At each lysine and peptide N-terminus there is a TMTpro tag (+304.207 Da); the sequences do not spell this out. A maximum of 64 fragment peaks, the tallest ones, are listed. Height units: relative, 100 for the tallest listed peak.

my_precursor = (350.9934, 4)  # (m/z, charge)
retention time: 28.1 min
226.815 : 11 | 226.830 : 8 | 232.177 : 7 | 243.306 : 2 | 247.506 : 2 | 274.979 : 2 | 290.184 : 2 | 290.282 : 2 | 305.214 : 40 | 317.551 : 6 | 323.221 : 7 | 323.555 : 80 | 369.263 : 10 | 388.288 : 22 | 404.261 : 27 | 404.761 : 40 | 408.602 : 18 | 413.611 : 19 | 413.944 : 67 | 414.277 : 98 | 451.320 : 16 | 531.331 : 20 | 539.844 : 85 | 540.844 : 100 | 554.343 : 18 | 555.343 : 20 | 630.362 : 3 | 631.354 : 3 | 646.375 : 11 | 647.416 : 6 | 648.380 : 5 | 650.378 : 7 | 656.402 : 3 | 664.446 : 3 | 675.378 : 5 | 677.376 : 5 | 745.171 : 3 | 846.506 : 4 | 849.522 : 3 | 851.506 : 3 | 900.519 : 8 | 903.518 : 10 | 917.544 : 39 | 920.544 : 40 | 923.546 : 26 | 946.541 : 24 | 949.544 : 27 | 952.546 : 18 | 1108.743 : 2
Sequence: not identified
Precursor neutral mass: 1399.944 Da

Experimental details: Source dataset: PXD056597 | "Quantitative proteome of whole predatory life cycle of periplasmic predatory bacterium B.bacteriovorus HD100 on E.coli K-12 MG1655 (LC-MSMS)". The sample was taken from Bdellovibrio bacteriovorus HD100. Experimental condition: strain: HD100 and K-12 MG1655; material: cell pellet; genotype: wild type; medium: Ca/HEPES buffer. Digest: trypsin. Which instrument? Orbitrap Fusion Lumos.